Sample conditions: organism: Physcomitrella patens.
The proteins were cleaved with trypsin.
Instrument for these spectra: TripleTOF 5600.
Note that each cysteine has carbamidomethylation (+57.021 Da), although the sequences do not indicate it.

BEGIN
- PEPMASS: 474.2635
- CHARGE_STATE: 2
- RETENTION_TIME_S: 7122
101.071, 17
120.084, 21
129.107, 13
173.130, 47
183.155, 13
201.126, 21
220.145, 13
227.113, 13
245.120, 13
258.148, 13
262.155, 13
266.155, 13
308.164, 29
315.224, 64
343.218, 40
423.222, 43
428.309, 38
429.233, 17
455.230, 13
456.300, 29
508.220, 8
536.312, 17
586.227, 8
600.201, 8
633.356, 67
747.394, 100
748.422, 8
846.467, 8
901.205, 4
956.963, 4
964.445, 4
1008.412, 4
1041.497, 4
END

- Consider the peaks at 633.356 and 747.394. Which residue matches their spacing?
  The difference is 114.038, which corresponds to asparagine (N), residue mass 114.043.

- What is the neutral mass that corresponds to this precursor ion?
  946.512 Da, which is the difference m/z − 1.00728 multiplied by 2.

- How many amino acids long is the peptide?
  Its length is 8 residues.

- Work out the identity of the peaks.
  423.222 is y3, 536.312 is y4, 633.356 is y5, 747.394 is y6, 846.467 is y7, 201.126 is b2, 258.148 is y2-H2O, 173.130 is a2

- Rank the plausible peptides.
  TVNPLFEK
Posterior probability: 0.99
Competing matches: -

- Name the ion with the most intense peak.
  The ion observed at m/z 747.394 is y6. It represents the last 6 residues (NPLFEK), charge 1+.